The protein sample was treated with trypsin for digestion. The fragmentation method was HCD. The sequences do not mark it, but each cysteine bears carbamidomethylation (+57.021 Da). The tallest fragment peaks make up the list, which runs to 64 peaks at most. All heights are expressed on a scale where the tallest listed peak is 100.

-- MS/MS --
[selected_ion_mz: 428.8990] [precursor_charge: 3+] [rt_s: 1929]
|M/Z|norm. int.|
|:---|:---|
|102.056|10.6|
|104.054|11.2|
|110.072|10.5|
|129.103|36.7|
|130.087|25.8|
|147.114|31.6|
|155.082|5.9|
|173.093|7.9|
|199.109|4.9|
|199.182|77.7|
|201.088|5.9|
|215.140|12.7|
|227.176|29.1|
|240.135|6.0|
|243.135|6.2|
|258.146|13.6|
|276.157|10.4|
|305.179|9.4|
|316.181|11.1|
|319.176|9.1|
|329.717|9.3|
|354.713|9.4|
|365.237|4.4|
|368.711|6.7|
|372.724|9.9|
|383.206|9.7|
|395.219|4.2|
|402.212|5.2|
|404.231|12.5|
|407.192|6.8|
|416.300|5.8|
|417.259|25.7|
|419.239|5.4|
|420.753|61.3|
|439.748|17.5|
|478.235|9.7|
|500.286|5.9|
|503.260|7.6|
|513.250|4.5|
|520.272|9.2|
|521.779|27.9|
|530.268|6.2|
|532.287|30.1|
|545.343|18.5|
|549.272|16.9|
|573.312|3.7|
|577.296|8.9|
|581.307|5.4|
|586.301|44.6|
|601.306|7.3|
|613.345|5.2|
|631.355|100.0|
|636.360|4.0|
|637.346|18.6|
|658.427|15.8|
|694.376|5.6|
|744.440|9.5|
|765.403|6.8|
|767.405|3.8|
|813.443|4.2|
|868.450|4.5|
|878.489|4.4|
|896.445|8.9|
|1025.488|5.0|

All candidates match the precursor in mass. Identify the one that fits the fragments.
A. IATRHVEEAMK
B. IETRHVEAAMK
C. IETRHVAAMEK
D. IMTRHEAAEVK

C. Totals of matched b and y ions: 4 for A, 9 for B, 14 for C and 2 for D.

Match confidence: firm
Peak assignments: y1 = 147.114; y2 = 276.157; y4 = 478.235; y5 = 549.272; y9²⁺ = 521.779; y10²⁺ = 586.301; b2 = 243.135; b4 = 500.286; b5 = 637.346; b5²⁺ = 319.176; b6²⁺ = 368.711; b7²⁺ = 404.231; b8 = 878.489; b8²⁺ = 439.748; y1-H2O = 129.103; y1-NH3 = 130.087; y2-H2O = 258.146; y10-H2O²⁺ = 577.296; a2 = 215.140; internal-TRH = 395.219; imm E = 102.056; imm M = 104.054; imm H = 110.072